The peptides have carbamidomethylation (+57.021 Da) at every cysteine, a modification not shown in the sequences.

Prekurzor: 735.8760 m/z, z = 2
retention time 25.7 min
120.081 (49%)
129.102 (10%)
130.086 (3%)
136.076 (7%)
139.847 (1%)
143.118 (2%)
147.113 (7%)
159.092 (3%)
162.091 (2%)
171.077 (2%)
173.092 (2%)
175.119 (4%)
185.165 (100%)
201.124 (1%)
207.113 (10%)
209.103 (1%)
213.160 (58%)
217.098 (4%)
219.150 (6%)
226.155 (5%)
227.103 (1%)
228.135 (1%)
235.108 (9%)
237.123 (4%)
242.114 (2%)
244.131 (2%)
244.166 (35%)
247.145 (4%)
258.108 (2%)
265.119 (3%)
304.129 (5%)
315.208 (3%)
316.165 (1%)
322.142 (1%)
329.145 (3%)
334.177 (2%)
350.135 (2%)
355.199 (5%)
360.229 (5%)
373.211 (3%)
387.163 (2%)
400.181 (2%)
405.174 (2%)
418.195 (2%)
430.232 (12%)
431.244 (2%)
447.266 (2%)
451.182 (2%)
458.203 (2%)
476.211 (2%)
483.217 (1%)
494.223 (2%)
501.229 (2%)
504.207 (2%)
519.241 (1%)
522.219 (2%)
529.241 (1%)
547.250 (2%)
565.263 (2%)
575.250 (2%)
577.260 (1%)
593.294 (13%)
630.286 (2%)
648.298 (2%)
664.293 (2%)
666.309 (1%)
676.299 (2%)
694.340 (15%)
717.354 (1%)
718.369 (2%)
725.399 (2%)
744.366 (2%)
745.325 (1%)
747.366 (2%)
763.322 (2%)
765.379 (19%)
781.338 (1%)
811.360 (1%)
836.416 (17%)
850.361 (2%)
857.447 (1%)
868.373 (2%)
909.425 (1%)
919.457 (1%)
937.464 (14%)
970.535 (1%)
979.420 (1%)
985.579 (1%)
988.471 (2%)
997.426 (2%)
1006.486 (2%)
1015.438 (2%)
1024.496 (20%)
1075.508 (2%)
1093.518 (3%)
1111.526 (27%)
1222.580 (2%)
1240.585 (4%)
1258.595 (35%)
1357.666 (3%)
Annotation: 147.113 [y1] | 244.166 [y2] | 373.211 [y3] | 430.232 [y4] | 593.294 [y5] | 694.340 [y6] | 765.379 [y7] | 836.416 [y8] | 937.464 [y9] | 1024.496 [y10] | 1111.526 [y11] | 1258.595 [y12] | 1357.666 [y13] | 213.160 [b2] | 360.229 [b3] | 447.266 [b4] | 129.102 [y1-H2O] | 130.086 [y1-NH3] | 226.155 [y2-H2O] | 355.199 [y3-H2O] | 747.366 [y7-H2O] | 919.457 [y9-H2O] | 1006.486 [y10-H2O] | 1093.518 [y11-H2O] | 1240.585 [y12-H2O] | 185.165 [a2] | 173.092 [internal TA] | 207.113 [internal FS-CO] | 217.098 [internal FS-H2O] | 219.150 [internal VF-CO] | 227.103 [internal EP] | 235.108 [internal FS] | 237.123 [internal TY-CO] | 244.131 [internal TAA] | 247.145 [internal VF] | 265.119 [internal TY] | 304.129 [internal FSS-H2O] | 316.165 [internal VFS-H2O] | 322.142 [internal FSS] | 334.177 [internal VFS] | 350.135 [internal YGE] | 451.182 [internal TYGE] | 120.081 [F immonium] | 136.076 [Y immonium]
Suggested sequence: IVFSSTAATYGEPK
Certainty: high, 99%
Modifications: none
Formula: C67H103N15O22
Precursor mass error: -1.9 ppm
Matched intensity: 84%
Cleavages seen: 13 of 13
Observed mass: 1469.737 Da

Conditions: Digestion enzyme: trypsin. Acquired on Q Exactive HF with HCD.